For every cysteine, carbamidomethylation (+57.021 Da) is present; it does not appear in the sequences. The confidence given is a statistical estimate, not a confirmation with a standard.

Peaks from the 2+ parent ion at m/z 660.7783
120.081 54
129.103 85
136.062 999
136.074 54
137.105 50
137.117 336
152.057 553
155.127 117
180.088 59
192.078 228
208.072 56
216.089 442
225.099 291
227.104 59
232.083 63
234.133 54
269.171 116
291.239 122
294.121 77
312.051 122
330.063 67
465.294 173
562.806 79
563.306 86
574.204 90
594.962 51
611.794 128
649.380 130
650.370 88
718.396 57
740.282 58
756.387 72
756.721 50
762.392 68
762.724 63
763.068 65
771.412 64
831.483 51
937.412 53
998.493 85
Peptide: SHS[+79.9663]LS[+79.9663]PSPVNK[+8.0142] (confidence 0.98)
Modified residues: phosphorylation on S3, phosphorylation on S5 and a heavy SILAC label on K11 | Chemical formula: C43[13C]6H83N13[15N]2O23P2 | Monoisotopic mass: 1319.5403 Da | Mass error: +1.3 ppm | From protein: Centrosomal protein of 95 kDa (CEP95, Q96GE4) | Position in protein: 447-457 | Order taken from the database: S1-H2, S3-S5, P6-S7, P8-V9
Assignments: 137.117 [y1-18], 155.127 [y1], 225.099 [b2], 269.171 [y2], 294.121 [b3-98], 465.294 [y4], 574.204 [b5-98], 611.794 [precursor-98^2+], 649.380 [y6], 718.396 [y7-98], 831.483 [y8-98], 998.493 [y9-98]

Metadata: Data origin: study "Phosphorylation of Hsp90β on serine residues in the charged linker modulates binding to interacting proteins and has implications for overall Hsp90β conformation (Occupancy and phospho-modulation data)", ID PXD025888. Material from Homo sapiens was analysed. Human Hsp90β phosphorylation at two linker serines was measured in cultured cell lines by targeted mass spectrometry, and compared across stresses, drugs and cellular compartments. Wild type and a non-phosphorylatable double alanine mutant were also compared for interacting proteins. MS used: Orbitrap Fusion.